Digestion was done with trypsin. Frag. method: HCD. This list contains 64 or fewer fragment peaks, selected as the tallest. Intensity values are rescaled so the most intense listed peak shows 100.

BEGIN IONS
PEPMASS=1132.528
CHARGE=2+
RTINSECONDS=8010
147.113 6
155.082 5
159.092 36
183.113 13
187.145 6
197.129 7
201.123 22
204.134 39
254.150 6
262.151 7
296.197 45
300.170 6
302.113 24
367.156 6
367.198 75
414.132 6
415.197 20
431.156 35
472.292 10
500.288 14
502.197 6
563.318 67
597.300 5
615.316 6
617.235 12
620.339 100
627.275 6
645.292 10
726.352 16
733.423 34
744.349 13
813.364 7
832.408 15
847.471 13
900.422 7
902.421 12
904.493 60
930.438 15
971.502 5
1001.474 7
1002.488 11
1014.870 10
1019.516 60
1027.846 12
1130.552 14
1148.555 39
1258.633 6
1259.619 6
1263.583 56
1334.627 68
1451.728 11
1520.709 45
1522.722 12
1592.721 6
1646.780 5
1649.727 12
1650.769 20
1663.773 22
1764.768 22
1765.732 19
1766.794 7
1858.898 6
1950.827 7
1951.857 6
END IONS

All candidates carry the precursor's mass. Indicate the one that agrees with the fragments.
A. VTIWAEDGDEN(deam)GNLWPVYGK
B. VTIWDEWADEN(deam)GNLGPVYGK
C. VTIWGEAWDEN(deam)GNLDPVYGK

It's B: VTIWDEWADEN(deam)GNLGPVYGK.

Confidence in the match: 99%
Ion assignments: 147.113 y1 +K, 204.134 y2 +G, 367.198 y3 +Y, 563.318 y5 +PV, 620.339 y6 +G, 733.423 y7 +L, 847.471 y8 +N, 904.493 y9 +G, 1019.516 y10 +N(deam), 1148.555 y11 +E, 1263.583 y12 +D, 1334.627 y13 +A, 1520.709 y14 +W, 1649.727 y15 +E, 1764.768 y16 +D, 1950.827 y17 +W, 201.123 b2 +VT, 500.288 b4 +IW, 615.316 b5 +D, 744.349 b6 +E, 930.438 b7 +W, 1001.474 b8 +A, 1002.488 y10-NH3, 1130.552 y11-H2O, 183.113 b2-H2O, 296.197 b3-H2O, 597.300 b5-H2O, 726.352 b6-H2O, 472.292 a4, 155.082 internal GP, 197.129 internal PV, 254.150 internal GPV, 300.170 internal IW, 302.113 internal WD, 415.197 internal IWD, 431.156 internal WDE, 617.235 internal WDEW, 159.092 imm. W